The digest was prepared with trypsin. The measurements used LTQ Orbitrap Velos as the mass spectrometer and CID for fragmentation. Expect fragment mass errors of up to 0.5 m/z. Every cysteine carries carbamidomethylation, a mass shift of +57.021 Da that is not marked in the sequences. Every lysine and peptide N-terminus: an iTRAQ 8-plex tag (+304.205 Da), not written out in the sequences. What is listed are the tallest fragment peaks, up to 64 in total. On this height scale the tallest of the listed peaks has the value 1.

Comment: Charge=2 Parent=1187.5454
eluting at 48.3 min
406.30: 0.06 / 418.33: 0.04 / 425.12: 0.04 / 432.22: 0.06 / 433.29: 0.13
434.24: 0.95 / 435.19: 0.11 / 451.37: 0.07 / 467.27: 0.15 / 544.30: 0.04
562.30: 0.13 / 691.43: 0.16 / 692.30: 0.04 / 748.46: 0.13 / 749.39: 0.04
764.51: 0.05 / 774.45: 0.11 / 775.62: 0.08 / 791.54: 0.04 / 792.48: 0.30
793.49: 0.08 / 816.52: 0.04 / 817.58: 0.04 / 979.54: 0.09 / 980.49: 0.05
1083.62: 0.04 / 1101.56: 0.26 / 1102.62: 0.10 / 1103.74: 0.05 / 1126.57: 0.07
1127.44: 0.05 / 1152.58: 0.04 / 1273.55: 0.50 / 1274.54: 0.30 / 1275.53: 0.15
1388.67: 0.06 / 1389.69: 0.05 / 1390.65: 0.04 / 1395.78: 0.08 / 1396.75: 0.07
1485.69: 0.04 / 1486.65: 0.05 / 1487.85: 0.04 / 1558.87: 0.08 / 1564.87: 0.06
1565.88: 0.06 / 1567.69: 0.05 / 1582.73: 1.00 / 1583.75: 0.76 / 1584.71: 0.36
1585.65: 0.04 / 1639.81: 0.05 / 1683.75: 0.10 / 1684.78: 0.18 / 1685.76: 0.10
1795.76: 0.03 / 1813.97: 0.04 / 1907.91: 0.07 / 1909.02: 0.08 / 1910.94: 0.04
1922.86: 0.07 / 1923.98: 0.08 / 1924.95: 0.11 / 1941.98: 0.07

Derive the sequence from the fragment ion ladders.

Precursor (2+) at m/z 1187.5454: neutral mass 2373.076 Da.

From a start of water plus a proton (19.018), the y ions read from the C-terminal end:
y? 467.27: +448.25 = an unresolved gap
y? 816.52: +349.25 = a gap consistent with W + Y
y? 979.54: +163.02 = Y
y? 1126.57: +147.03 = F
y? 1273.55: +146.98 = F
y? 1388.67: +115.12 = D
y? 1485.69: +97.02 = P
y? 1582.73: +97.04 = P
y? 1683.75: +101.02 = T
Beyond the last y ion, up to the whole peptide (MH+): 690.33 = an unresolved gap

Start at 1.007 (a proton) and follow the b series from the N-terminus:
b1 434.24: +433.23 = E with the terminal +304.21
b2 562.30: +128.06 = Q
b3 691.43: +129.13 = E
b4 792.48: +101.05 = T
b? 1101.56: +309.08 = an unresolved gap
b? 1395.78: +294.22 = a gap consistent with F + F, or F + M(+15.99), or M + Y, or M(+15.99) + M(+15.99)
b? 1558.87: +163.09 = Y
b? 1907.91: +349.04 = a gap consistent with W + Y
Gap between the last b ion and the whole peptide (MH+, less water): 448.16 = an unresolved gap

What the steps support is EQETPPDFFY[349.04][448.25]; they leave the rest open.

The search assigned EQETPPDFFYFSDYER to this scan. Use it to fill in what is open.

FSD accounts for the 349.04 gap (calc. 349.127).
YER accounts for the 448.25 gap (calc. 448.207).
Its calculated mass is 2373.074 Da, and the precursor gives 2373.076.

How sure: 99%
Labelled peaks: 406.30 a1+; 434.24 b1+; 435.19 b1+ 13C; 467.27 y3+; 544.30 b2-H2O+; 562.30 b2+; 691.43 b3+; 692.30 b3+ 13C; 764.51 a4+; 774.45 b4-H2O+; 792.48 b4+; 793.49 b4+ 13C; 816.52 y6+; 979.54 y7+; 980.49 y7+ 13C; 1083.62 b7-H2O+; 1101.56 b7+; 1102.62 b7+ 13C; 1126.57 y8+; 1127.44 y8+ 13C; 1273.55 y9+; 1274.54 y9+ 13C; 1388.67 y10+; 1389.69 y10+ 13C; 1395.78 b9+; 1396.75 b9+ 13C; 1485.69 y11+; 1558.87 b10+; 1582.73 y12+; 1583.75 y12+ 13C; 1683.75 y13+; 1795.76 y14-NH3+; 1907.91 b13+; 1909.02 b13+ 13C; 1922.86 y15-H2O+; 1923.98 y15-H2O+ 13C